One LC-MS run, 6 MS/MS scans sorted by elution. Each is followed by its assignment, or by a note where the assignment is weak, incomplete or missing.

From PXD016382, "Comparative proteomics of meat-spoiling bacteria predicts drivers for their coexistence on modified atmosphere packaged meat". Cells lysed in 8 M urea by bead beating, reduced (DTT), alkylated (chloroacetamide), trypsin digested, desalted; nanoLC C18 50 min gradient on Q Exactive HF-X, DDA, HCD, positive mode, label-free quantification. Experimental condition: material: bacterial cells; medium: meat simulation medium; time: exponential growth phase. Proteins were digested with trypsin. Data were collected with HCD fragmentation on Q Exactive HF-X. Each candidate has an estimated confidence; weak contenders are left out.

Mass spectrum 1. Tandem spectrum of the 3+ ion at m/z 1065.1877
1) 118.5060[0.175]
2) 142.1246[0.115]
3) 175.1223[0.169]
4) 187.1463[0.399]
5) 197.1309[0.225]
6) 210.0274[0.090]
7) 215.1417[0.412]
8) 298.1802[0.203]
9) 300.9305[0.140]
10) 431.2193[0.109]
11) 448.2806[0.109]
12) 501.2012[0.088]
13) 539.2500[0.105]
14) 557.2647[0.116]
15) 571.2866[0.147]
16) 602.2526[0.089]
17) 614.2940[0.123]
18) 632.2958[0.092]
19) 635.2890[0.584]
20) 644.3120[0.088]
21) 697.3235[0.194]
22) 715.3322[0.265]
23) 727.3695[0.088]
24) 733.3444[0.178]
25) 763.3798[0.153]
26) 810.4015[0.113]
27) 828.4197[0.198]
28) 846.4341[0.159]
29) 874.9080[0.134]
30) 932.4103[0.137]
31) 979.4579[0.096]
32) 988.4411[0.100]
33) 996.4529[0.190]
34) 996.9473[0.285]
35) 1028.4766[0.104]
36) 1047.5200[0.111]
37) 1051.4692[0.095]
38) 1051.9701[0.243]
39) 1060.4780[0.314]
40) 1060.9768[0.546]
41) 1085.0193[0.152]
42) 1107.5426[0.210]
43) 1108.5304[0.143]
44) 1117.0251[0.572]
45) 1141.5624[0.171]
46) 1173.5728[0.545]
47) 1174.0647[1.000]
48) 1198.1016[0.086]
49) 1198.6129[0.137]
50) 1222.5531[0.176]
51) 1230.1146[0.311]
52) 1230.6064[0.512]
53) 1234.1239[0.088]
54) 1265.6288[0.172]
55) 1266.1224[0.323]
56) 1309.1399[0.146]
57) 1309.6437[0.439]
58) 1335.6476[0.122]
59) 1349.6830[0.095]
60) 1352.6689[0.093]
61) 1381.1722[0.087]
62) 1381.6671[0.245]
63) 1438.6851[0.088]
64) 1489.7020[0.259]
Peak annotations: 175.12 [y1]; 635.29 [y5]; 763.38 [y6]; 979.46 [y8]; 1107.54 [y9]; 1222.55 [y10]; 1335.65 [y11]; 874.91 [y14²⁺]; 932.41 [y15²⁺]; 996.45 [y16²⁺]; 1060.48 [y17²⁺]; 1117.03 [y18²⁺]; 1173.57 [y19²⁺]; 1230.11 [y20²⁺]; 1265.63 [y21²⁺]; 1309.14 [y22²⁺]; 1352.67 [y23²⁺]; 1381.17 [y24²⁺]; 1438.69 [y25²⁺]; 215.14 [b2]; 431.22 [b4]; 733.34 [b8]; 846.43 [b9]; 1028.48 [y17-CH4SO²⁺]; 1051.47 [y17-H2O²⁺]; 1051.97 [y17-NH3²⁺]; 1085.02 [y18-CH4SO²⁺]; 1141.56 [y19-CH4SO²⁺]; 1198.10 [y20-CH4SO²⁺]; 197.13 [b2-H2O]; 298.18 [b3-H2O]; 557.26 [b6-H2O]; 715.33 [b8-H2O]; 828.42 [b9-H2O]; 187.15 [a2]; 996.95 [y16²⁺ M+1]; 1060.98 [y17²⁺ M+1]; 1174.06 [y19²⁺ M+1]; 1198.61 [y20-CH4SO²⁺ M+1]; 1230.61 [y20²⁺ M+1]; 1266.12 [y21²⁺ M+1]; 1309.64 [y22²⁺ M+1]; 1381.67 [y24²⁺ M+1]
Candidates:
- LTTDGSSAILLQQDSYYIDQSEKPM(ox)SER with an M+2 precursor (95%)

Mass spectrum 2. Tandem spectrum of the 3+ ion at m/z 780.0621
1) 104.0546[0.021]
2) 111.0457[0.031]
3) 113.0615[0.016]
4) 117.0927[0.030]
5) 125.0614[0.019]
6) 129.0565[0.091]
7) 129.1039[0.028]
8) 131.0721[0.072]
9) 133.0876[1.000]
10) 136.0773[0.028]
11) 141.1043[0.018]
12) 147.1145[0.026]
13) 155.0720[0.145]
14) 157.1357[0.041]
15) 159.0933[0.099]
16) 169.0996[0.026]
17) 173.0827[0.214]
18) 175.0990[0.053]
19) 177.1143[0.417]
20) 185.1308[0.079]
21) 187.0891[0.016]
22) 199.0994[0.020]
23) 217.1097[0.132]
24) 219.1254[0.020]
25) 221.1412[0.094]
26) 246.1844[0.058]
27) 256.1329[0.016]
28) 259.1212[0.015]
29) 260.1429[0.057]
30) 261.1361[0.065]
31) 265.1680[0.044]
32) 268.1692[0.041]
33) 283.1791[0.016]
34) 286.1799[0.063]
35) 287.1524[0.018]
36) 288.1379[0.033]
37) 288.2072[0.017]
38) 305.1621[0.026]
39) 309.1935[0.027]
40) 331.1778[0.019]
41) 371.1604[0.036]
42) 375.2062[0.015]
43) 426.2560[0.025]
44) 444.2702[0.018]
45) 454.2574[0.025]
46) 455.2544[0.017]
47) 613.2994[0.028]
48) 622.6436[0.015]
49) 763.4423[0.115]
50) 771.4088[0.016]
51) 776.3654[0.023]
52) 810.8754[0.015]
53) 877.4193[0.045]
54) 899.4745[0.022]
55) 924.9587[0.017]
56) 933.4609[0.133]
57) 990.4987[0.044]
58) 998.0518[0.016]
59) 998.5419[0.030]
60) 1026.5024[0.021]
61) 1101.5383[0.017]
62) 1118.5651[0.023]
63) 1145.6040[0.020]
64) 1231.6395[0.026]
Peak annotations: 147.11 [y1]; 246.18 [y2]; 613.30 [y5]; 776.37 [y6]; 877.42 [y7]; 990.50 [y8]; 1118.57 [y9]; 1231.64 [y10]; 933.46 [y16²⁺]; 1026.50 [y17²⁺]; 185.13 [b2]; 286.18 [b3]; 129.10 [y1-H2O]; 1101.54 [y9-NH3]; 268.17 [b3-H2O]; 157.14 [a2]; 136.08 [imm(Y)]; 159.09 [imm(W)]
Candidates:
- IATWPASDTYLQLTYHDDVK with an M+1 precursor (99%)

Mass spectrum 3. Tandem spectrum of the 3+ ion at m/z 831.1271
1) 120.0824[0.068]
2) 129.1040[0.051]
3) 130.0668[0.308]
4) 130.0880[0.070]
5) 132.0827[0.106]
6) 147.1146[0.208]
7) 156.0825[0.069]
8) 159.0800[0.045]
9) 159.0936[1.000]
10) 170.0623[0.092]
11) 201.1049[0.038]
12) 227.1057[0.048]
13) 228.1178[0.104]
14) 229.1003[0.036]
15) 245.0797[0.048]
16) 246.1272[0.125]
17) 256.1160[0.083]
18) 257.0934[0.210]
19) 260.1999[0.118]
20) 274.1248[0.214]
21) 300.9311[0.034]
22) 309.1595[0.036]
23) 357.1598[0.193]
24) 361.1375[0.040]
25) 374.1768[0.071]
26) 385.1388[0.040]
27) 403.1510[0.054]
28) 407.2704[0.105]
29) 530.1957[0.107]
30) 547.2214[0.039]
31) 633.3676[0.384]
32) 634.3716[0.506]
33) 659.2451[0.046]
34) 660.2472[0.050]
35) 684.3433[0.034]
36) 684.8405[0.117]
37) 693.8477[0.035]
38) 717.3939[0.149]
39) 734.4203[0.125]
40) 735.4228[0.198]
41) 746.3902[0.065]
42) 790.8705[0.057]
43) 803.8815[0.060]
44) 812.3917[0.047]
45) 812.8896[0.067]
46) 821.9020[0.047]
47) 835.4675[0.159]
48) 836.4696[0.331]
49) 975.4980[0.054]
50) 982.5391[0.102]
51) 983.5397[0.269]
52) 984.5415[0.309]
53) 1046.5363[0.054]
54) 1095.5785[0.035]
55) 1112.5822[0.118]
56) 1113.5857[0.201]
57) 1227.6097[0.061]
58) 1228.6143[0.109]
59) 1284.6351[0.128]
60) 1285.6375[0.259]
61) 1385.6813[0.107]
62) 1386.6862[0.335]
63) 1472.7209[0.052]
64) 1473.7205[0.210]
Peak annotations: 746.39 [y7]; 975.50 [y9]; 1046.54 [y10]
Candidates:
- QLLELAHVTPQTLATQSANDALR with an M+1 precursor (40%)
- QLLELHAVTPQTLATQSANDALR with an M+1 precursor (10%)
These differ by one swap of neighbours.

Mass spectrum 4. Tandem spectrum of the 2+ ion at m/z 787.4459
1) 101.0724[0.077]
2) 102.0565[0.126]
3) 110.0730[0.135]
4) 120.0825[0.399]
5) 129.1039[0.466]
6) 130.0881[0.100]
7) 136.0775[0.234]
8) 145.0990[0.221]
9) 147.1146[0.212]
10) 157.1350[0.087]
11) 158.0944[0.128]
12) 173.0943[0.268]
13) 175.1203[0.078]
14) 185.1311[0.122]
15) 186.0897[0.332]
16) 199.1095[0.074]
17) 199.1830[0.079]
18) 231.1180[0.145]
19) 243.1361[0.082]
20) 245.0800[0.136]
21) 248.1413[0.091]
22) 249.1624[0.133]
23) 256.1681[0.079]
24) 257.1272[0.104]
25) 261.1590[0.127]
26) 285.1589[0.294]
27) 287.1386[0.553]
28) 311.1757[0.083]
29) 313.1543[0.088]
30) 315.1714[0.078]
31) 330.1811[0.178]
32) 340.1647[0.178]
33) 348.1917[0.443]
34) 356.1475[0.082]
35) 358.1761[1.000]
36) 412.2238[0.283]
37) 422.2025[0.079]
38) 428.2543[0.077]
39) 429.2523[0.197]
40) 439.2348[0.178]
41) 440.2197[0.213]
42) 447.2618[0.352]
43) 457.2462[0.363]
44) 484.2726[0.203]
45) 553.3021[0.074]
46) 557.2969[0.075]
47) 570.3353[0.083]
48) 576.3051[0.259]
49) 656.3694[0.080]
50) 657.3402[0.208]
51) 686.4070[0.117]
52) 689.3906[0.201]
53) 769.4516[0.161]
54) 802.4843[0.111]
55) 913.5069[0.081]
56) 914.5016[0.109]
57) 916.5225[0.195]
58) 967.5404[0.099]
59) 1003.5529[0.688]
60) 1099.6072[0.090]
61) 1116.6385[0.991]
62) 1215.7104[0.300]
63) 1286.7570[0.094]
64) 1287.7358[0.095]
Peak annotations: 147.11 [y1]; 261.16 [y2]; 348.19 [y3]; 447.26 [y4]; 576.31 [y5]; 689.39 [y6]; 802.48 [y7]; 916.52 [y8]; 1003.55 [y9]; 1116.64 [y10]; 1215.71 [y11]; 1286.76 [y12]; 173.09 [b2]; 287.14 [b3]; 358.18 [b4]; 457.25 [b5]; 570.34 [b6]; 129.10 [y1-H2O]; 130.09 [y1-NH3]; 330.18 [y3-H2O]; 429.25 [y4-H2O]; 1099.61 [y10-NH3]; 340.16 [b4-H2O]; 439.23 [b5-H2O]; 440.22 [b5-NH3]; 553.30 [b6-NH3]; 145.10 [a2]; 158.09 [int AN-CO]; 186.09 [int AN]; 243.14 [int LE]; 257.13 [int ANA]; 285.16 [int NAV]; 315.17 [int ISN]; 428.25 [int ISNL]; 102.06 [imm(E)]
Candidates:
- TANAVISNLLEVSNK with an M+1 precursor (99%)

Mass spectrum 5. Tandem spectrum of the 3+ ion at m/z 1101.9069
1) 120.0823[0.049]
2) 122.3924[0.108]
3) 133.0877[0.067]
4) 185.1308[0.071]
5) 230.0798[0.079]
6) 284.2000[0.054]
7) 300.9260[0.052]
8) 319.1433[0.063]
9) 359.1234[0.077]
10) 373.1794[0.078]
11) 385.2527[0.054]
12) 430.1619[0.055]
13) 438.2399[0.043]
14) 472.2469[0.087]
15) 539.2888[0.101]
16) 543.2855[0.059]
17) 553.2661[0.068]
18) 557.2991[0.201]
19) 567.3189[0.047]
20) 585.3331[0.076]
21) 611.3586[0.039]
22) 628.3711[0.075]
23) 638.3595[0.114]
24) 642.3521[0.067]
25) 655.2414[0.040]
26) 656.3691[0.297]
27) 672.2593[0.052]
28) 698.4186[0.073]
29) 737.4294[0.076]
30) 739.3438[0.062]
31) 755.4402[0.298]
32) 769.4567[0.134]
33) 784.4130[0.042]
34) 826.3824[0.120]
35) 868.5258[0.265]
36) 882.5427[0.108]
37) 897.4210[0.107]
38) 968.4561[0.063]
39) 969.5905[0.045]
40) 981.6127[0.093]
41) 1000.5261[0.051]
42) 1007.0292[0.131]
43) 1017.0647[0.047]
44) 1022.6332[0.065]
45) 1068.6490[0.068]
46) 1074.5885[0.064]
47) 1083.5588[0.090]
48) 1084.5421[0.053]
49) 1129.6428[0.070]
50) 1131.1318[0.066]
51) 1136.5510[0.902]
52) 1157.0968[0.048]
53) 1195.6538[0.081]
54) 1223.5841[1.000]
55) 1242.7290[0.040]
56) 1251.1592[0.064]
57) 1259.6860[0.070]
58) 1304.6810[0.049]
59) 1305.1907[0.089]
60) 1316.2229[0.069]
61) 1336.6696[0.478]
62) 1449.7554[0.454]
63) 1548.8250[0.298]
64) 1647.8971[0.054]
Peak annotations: 1129.64 [y11]; 1242.73 [y12]; 1017.06 [y19²⁺]; 1074.59 [y20²⁺]; 1131.13 [y21²⁺]; 1195.65 [y22²⁺]; 1259.69 [y23²⁺]; 1316.22 [y24²⁺]; 230.08 [b2]; 359.12 [b3]; 430.16 [b4]; 672.26 [b6]; 628.37 [y6-NH3]; 698.42 [y7-H2O]; 1251.16 [y23-NH3²⁺]; 655.24 [b6-NH3]
Candidates:
- DNEANQLQELDNQLAQHVIGQDIAVQTVAK with an M+1 precursor (90%)

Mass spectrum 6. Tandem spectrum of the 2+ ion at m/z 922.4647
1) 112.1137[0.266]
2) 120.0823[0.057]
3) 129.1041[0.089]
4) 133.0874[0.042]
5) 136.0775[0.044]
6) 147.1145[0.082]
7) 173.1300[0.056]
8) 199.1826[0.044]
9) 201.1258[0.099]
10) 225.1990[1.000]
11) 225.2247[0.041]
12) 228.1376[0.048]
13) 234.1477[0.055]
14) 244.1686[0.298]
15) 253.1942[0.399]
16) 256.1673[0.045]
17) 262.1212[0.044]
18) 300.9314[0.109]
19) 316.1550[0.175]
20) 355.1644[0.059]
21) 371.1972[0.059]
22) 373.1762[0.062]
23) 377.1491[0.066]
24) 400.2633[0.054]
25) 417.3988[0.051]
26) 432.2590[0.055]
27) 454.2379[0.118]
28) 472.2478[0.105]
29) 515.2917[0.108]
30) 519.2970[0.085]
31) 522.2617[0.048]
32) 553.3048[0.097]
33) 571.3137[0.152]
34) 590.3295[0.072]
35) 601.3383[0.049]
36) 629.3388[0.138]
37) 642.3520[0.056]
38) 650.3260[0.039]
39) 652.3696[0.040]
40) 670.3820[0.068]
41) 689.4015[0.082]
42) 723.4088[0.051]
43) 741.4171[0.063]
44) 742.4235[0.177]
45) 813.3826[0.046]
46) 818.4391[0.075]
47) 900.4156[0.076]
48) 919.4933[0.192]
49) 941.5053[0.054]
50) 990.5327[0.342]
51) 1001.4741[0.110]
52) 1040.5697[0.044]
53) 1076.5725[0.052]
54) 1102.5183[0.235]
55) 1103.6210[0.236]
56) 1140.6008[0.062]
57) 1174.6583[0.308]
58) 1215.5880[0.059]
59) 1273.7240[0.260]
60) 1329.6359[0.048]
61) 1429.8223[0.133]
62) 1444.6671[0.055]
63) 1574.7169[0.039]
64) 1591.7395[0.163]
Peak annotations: 147.11 [y1]; 244.17 [y2]; 522.26 [y4]; 650.33 [y5]; 813.38 [y6]; 900.42 [y7]; 1001.47 [y8]; 1102.52 [y9]; 1215.59 [y10]; 1329.64 [y11]; 1444.67 [y12]; 1591.74 [y13]; 253.19 [b2]; 400.26 [b3]; 515.29 [b4]; 629.34 [b5]; 742.42 [b6]; 129.10 [y1-H2O]; 1574.72 [y13-NH3]; 112.11 [a1]; 225.20 [a2]; 601.34 [a5]; 228.14 [int NL]; 377.15 [int FDN]; 120.08 [imm(F)]; 136.08 [imm(Y)]
Candidates:
- (+26)-LIFDNLTTSYQYDPK (85%)